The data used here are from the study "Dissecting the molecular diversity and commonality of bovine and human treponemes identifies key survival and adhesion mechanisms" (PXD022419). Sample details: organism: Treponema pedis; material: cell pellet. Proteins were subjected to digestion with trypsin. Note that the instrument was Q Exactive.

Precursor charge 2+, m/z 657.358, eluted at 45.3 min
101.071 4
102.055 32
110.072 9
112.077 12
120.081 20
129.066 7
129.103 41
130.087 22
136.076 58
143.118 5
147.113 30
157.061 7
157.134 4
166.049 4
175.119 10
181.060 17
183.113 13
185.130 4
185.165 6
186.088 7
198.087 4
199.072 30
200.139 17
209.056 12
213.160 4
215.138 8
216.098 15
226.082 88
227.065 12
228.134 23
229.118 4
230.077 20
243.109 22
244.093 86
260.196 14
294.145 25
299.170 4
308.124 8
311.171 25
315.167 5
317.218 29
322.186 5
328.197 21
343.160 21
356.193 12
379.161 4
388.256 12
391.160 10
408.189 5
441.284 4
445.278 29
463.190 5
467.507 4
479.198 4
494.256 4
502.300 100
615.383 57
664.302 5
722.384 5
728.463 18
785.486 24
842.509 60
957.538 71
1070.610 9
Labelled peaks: {"y1": 147.11, "y2": 260.20, "y3": 317.22, "y4": 388.26, "y5": 445.28, "y6": 502.30, "y7": 615.38, "y8": 728.46, "y9": 785.49, "y10": 842.51, "y11": 957.54, "y12": 1070.61, "b2": 244.09, "y1-H2O": 129.10, "y1-NH3": 130.09, "b2-H2O": 226.08, "b2-NH3": 227.07, "a1": 102.06, "a2": 216.10, "internal GA-CO": 101.07, "internal GA": 129.07, "internal GGA": 186.09, "internal NI-CO": 200.14, "internal NI": 228.13, "internal ID": 229.12, "internal DGG": 230.08, "internal GGAG": 243.11, "internal IGGA": 299.17, "internal NID": 343.16}
Potential peptides:
#1 ENIDGGLIGGAGLK (near certain)
Molecular formula: C56H96N16O20; Monoisotopic mass: 1312.6987 Da; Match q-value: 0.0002; Source protein: Triosephosphate isomerase (tpiA, S6A998); Location: 225-238; Neutral mass: 1312.701 Da; Stretches of unproven order: E1-N2